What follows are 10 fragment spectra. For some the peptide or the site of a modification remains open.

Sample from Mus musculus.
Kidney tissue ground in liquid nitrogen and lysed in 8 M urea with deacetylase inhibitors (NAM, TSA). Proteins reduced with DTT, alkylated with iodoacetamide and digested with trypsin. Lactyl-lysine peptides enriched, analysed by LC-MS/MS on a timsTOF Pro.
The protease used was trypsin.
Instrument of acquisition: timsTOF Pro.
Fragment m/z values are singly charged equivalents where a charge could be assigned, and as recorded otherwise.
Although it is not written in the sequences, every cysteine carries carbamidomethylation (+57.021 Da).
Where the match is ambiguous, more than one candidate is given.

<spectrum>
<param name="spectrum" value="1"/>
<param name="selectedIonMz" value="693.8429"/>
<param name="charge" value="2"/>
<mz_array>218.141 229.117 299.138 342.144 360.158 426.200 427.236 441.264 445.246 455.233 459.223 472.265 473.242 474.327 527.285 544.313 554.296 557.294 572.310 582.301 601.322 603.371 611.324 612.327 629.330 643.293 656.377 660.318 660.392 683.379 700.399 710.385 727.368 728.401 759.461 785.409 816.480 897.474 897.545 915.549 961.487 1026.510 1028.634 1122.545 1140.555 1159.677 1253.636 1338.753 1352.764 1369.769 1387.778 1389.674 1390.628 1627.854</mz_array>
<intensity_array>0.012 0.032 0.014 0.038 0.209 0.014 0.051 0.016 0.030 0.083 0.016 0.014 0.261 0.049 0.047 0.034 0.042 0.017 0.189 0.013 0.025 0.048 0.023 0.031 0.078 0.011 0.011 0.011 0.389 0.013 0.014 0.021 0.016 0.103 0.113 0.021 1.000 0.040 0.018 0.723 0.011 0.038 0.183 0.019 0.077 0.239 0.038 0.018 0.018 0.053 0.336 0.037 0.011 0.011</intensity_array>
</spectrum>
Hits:
- YYVSK[hydroxyisobutyryl]GLENID (prob. 40%)
Explained peaks:
ion	m/z
y6	660.318
y8	961.487
b3	426.200
b5	727.368
b7	897.474
b8	1026.510
b9	1140.555
b10	1253.636
y2-H2O	229.117
y6-NH3	643.293
b9-H2O	1122.545
a2	299.138

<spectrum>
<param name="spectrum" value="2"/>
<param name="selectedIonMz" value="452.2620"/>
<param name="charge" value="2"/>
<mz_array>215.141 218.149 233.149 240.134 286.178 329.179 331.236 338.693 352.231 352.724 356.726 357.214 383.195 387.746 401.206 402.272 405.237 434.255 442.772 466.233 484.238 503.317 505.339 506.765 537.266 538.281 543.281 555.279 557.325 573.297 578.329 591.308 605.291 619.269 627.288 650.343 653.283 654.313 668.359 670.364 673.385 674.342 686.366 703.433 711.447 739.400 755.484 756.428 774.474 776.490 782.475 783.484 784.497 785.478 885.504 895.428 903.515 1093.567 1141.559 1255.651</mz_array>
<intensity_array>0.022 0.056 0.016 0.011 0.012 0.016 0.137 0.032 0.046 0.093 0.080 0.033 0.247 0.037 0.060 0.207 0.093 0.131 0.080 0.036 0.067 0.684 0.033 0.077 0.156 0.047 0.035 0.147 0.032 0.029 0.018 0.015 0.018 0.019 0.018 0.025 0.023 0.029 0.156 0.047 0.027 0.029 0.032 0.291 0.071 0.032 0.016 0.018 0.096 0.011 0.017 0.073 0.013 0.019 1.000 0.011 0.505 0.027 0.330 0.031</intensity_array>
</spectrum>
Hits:
- EAK[Lactyl]TALAK (prob. 90%)
Theoretical neutral mass: 902.5073 Da; Error: +2.4 ppm
Explained peaks:
ion	m/z
y2	218.149
y3	331.236
y4	402.272
y5	503.317
y6	703.433
y7	774.474
y7²⁺	387.746
b3	401.206
b5	573.297
b6	686.366
b3-H2O	383.195
b4-H2O	484.238
b5-H2O	555.279
b6-H2O	668.359
b7-H2O	739.400
parent	903.515
internal-TAL	286.178
internal-TALA	357.214

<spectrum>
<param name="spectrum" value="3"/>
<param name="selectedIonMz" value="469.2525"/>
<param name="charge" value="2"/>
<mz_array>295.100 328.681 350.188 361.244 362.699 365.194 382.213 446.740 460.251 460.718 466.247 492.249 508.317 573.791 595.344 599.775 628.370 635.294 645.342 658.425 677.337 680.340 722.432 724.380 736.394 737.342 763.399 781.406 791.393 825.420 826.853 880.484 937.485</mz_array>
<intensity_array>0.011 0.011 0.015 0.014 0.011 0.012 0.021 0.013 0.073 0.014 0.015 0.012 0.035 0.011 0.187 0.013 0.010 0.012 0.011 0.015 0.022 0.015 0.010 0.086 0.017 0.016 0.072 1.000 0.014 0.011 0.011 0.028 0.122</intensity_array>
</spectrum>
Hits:
- GVGESFK[hydroxyisobutyryl]K (prob. 85%)
Theoretical neutral mass: 936.4916 Da; Error: -1.3 ppm
Explained peaks:
ion	m/z
y2	361.244
y3	508.317
y4	595.344
y5	724.380
y5²⁺	362.699
y6	781.406
y7	880.484
b7	791.393
y6-H2O	763.399
parent-H2O²⁺	460.251

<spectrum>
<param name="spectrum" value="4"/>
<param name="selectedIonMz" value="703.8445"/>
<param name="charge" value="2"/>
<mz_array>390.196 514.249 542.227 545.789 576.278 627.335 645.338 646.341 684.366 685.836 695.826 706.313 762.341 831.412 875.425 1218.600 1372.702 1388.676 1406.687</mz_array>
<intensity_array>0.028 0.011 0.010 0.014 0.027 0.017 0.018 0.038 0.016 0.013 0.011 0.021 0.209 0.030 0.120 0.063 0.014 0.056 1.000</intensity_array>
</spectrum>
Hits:
- TSEK[hydroxyisobutyryl]LGEWNEK (prob. 90%)
Theoretical neutral mass: 1405.6725 Da; Error: +1.4 ppm
Explained peaks:
ion	m/z
y3	390.196
y4	576.278
y6	762.341
y7	875.425
y9	1218.600
b7	831.412
b4-H2O	514.249
b5-H2O	627.335
parent	1406.687

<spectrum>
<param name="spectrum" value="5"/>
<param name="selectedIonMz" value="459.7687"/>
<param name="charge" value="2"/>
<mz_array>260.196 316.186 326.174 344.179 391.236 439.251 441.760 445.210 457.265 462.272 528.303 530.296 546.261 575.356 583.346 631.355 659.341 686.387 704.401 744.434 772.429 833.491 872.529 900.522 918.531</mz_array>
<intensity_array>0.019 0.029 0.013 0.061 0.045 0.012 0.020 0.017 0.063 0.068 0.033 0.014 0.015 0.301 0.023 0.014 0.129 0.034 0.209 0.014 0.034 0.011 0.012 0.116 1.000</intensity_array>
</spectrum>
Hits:
- K[hydroxyisobutyryl]EIAMIK (prob. 90%)
Theoretical neutral mass: 917.5256 Da; Error: -3.0 ppm
Explained peaks:
ion	m/z
y2	260.196
y3	391.236
y4	462.272
y5	575.356
y6	704.401
b2	344.179
b3	457.265
b4	528.303
b5	659.341
b6	772.429
y6-H2O	686.387
b2-H2O	326.174
b3-H2O	439.251
a2	316.186
a6	744.434
parent	918.531
internal-EIAM	445.210

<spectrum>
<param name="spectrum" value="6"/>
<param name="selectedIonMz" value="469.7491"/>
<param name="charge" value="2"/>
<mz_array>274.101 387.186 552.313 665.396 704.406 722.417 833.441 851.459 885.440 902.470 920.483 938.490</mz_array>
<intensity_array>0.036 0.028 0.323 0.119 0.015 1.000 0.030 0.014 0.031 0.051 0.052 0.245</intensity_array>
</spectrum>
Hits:
- SEGIK[hydroxyisobutyryl]YR (prob. 70%)
- DTGLYTLR (prob. 20%)
Explained peaks, taking the likeliest candidate:
ion	m/z
y3	552.313
y4	665.396
y5	722.417
y6	851.459
b3	274.101
b4	387.186
y6-H2O	833.441
parent	938.490

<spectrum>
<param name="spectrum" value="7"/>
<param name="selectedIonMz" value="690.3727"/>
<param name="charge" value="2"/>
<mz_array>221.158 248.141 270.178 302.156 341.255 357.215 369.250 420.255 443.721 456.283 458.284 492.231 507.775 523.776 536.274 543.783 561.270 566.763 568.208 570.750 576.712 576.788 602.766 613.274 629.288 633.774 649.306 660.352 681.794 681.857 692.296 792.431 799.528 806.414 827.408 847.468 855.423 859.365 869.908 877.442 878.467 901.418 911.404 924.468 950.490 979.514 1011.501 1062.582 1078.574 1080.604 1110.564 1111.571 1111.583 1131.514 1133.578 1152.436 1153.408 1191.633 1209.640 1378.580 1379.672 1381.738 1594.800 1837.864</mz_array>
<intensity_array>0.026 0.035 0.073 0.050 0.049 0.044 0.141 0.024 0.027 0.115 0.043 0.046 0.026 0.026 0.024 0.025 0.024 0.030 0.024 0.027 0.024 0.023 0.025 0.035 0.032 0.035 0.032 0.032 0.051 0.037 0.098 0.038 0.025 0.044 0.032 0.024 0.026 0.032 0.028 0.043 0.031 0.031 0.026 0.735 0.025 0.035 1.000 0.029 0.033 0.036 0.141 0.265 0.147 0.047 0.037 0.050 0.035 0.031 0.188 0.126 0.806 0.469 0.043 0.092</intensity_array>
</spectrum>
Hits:
- GLVVSPK[hydroxyisobutyryl]DYSTK (prob. 75%)
- GLVVSPKDYSTK[hydroxyisobutyryl] (prob. 15%)
Explained peaks, taking the likeliest candidate:
ion	m/z
y5	613.274
y6	827.408
y7	924.468
y8	1011.501
y9	1110.564
y10	1209.640
b3	270.178
b4	369.250
b5	456.283
y10-H2O	1191.633
a4	341.255
parent-NH3²⁺	681.857

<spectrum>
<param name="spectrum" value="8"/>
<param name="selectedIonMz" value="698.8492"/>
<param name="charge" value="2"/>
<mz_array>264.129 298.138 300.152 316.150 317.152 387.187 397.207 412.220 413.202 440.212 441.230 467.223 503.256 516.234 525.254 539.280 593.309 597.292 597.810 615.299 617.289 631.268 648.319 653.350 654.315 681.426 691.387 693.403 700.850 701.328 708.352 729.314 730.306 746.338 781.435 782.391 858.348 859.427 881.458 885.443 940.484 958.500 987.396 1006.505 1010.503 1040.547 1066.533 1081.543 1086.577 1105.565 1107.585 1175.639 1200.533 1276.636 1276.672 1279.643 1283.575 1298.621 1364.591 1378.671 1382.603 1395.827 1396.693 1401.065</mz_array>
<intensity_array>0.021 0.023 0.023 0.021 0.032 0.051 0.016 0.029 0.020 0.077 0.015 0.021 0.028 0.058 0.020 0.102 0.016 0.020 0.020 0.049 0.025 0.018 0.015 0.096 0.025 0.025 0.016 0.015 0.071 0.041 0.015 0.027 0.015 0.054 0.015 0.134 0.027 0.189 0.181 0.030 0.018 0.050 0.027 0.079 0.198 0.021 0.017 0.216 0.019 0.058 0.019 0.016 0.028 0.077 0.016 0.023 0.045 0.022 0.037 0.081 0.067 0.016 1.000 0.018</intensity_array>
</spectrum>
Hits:
- DSLAEVEEK[hydroxyisobutyryl]YK (prob. 70%)
- DSLAEVEEKYK[hydroxyisobutyryl] (prob. 15%)
Explained peaks, taking the likeliest candidate:
ion	m/z
y4	653.350
y5	782.391
y6	881.458
y6²⁺	441.230
y7	1010.503
y8	1081.543
y9²⁺	597.810
b3	316.150
b4	387.187
b5	516.234
b6	615.299
b3-H2O	298.138
b6-H2O	597.292

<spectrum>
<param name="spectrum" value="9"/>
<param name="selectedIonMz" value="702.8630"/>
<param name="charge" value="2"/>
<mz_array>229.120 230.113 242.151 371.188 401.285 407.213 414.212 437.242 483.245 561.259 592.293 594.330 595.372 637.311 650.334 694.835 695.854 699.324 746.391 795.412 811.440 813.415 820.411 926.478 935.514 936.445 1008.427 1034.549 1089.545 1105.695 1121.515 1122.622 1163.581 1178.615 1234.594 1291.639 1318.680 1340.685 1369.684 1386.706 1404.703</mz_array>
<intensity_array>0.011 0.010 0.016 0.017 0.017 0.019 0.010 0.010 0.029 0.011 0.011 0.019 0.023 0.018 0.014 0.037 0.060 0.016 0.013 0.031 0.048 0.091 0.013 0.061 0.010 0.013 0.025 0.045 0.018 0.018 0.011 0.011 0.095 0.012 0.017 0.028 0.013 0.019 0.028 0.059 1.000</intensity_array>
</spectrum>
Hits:
- LQEK[hydroxyisobutyryl]DIQMWK (prob. 40%)
Explained peaks:
ion	m/z
y4	592.293
y6	820.411
y8	1163.581
y9	1291.639
b2	242.151

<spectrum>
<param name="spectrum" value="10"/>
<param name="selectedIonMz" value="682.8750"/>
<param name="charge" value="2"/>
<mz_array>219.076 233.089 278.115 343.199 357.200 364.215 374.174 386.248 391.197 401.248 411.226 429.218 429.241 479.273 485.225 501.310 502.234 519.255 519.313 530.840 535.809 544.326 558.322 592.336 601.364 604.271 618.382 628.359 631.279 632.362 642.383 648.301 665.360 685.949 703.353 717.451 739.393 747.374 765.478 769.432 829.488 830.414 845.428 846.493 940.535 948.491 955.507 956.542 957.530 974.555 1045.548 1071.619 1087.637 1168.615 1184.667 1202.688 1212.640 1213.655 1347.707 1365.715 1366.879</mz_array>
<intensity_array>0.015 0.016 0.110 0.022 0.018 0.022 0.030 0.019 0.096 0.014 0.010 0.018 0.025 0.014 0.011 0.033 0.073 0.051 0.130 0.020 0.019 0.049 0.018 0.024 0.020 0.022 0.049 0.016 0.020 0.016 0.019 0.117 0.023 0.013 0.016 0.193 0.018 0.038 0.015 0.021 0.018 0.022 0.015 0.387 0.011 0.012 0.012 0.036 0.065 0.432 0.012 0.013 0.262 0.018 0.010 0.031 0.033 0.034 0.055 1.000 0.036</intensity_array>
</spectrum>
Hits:
- YNLQEVVK[hydroxyisobutyryl]SAK (prob. 85%)
Theoretical neutral mass: 1363.7347 Da; Error: +0.5 ppm
Explained peaks:
ion	m/z
y4	519.313
y5	618.382
y6	717.451
y7	846.493
y8	974.555
y9	1087.637
y9²⁺	544.326
b2	278.115
b3	391.197
b4	519.255
b5	648.301
b6	747.374
y4-H2O	501.310
y5-NH3	601.364
y8-H2O	956.542
y8-NH3	957.530
y8-NH3²⁺	479.273
y9-NH3²⁺	535.809
y10-NH3	1184.667
y10-H2O²⁺	592.336
b3-NH3	374.174
b4-NH3	502.234
b5-NH3	631.279